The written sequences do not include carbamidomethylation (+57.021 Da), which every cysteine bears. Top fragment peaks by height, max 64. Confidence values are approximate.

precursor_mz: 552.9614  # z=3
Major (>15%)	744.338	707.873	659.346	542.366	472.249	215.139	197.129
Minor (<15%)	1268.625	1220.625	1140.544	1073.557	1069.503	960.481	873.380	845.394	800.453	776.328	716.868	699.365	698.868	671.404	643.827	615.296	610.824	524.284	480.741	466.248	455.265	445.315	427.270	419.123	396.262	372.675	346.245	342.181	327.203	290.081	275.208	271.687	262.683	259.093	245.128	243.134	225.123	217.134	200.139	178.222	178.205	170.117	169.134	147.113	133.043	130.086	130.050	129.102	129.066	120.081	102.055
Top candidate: EIPPFICEEPVAKK
How sure: 99%
Other contenders: n/a
Monoisotopic mass: 1655.8593 Da | Share of listed intensity explained: 88% | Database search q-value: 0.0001
Fragment ions: 102.06: a(1) | 120.08: imm. F | 129.10: y(1)-H2O | 130.09: y(1)-NH3 | 133.04: imm. C(cam) | 147.11: y(1) | 169.13: int. PV-CO | 197.13: int. PV | 200.14: int. AK | 215.14: a(2) | 217.13: int. PF-CO | 225.12: b(2)-H2O | 243.13: b(2) | 245.13: int. PF | 259.09: int. EE | 271.69: y(5)^2 | 275.21: y(2) | 290.08: int. CE | 327.20: y(6)-H2O^2 | 342.18: int. PPF | 346.25: y(3) | 396.26: int. PVAK | 419.12: int. CEE | 445.32: y(4) | 455.27: int. IPPF | 472.25: y(12)^3 | 480.74: y(8)^2 | 542.37: y(5) | 610.82: y(10)^2 | 615.30: int. PPFIC | 659.35: y(11)^2 | 671.40: y(6) | 698.87: y(12)-H2O^2 | 699.37: y(12)-NH3^2 | 707.87: y(12)^2 | 744.34: int. PPFICE | 776.33: int. PFICEE | 800.45: y(7) | 960.48: y(8) | 1073.56: y(9) | 1220.63: y(10)

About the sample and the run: Experimental condition: run type: standard; material: synthetic tryptic peptide pool. Fragment spectra were generated by HCD and measured on Orbitrap Fusion ETD. Sample: chemically synthesised peptides.